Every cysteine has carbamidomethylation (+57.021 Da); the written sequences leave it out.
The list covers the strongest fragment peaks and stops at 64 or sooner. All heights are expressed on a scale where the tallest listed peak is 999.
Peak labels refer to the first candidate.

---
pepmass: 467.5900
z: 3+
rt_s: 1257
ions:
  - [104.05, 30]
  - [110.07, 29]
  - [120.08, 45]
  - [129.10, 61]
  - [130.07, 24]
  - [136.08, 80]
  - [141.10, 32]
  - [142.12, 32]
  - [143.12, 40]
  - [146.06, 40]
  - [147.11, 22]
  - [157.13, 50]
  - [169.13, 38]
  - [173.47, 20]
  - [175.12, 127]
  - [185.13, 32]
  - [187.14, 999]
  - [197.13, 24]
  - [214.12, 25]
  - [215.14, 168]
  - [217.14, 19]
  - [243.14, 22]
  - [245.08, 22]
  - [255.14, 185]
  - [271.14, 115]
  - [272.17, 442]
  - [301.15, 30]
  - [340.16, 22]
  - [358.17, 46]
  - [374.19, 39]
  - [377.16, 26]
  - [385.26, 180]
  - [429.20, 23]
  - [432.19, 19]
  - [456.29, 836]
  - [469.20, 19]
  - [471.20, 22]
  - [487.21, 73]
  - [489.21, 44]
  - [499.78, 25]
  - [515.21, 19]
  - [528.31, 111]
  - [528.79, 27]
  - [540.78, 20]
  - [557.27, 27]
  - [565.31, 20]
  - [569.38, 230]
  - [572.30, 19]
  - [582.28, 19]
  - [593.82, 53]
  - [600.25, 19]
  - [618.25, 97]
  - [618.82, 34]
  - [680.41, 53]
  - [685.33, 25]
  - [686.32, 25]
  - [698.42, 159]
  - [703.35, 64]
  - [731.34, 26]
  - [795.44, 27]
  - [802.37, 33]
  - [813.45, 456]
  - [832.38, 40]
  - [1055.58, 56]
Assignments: 175.12 = y1; 272.17 = y2; 385.26 = y3; 456.29 = y4; 569.38 = y5; 698.42 = y6; 813.45 = y7; 1055.58 = y8; 593.82 = y9++; 215.14 = b2; 703.35 = b5; 832.38 = b6; 565.31 = b9++; 255.14 = y2-NH3; 680.41 = y6-H2O; 795.44 = y7-H2O; 197.13 = b2-H2O; 685.33 = b5-H2O; 686.32 = b5-NH3; 187.14 = a2; 157.13 = internal IA-CO; 185.13 = internal IA; 245.08 = internal DE; 374.19 = internal MK(+114.04); 429.20 = internal DEIA; 469.20 = internal K(+114.04)DE-H2O; 487.21 = internal K(+114.04)DE; 489.21 = internal MK(+114.04)D; 618.25 = internal MK(+114.04)DE; 104.05 = imm. M
Assignment: TIMK(+114.04)DEIAIPR
Assignment confidence: 99%
Chemical formula: C60H105N17O19S
Monoisotopic mass: 1399.7493 Da
Precursor mass error: -0.8 ppm
Matched intensity: 79%
Cleavages seen: 9 of 10
Organism: Mus musculus
Order taken from the database: T1-I2

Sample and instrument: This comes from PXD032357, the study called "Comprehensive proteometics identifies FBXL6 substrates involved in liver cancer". Material from Mus musculus was analysed. Recorded for this sample: material: liver tissue; health: normal tissue. The digestion used trypsin. The mass spectrometer used was Orbitrap Fusion, with HCD as the fragmentation method.